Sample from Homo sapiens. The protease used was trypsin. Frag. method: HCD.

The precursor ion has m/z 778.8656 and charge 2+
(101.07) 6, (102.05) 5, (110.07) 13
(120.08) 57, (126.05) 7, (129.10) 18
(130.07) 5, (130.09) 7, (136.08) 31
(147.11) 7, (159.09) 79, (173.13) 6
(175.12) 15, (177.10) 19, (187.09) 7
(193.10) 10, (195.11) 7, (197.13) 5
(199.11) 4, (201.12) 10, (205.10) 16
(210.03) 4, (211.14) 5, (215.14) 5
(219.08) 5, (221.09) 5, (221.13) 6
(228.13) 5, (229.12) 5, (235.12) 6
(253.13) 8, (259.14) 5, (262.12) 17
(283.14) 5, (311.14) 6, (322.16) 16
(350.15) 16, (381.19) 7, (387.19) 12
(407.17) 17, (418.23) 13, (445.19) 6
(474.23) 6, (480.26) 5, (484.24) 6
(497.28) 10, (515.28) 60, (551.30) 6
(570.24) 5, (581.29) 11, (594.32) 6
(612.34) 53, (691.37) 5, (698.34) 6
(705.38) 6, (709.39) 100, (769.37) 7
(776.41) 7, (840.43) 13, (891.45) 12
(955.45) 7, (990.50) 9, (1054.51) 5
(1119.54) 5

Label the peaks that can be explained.
immonium F = 120.08 | y1-H2O = 129.10 | y1-NH3 = 130.09 | immonium Y = 136.08 | y1 = 147.11 | immonium W = 159.09 | a2 = 193.10 | internal-PP = 195.11 | b2 = 221.09 | internal-YF-CO = 283.14 | internal-YF = 311.14 | internal-YW-CO = 322.16 | internal-YW = 350.15 | b3 = 407.17 | y4 = 418.23 | y5 = 515.28 | b4 = 570.24 | y6-H2O = 594.32 | y6 = 612.34 | y7-H2O = 691.37 | y7 = 709.39 | y8 = 840.43

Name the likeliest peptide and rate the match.
GYWYFMPPPPSSK, 0.99

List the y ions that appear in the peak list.
y1, y4, y5, y6, y7 and y8.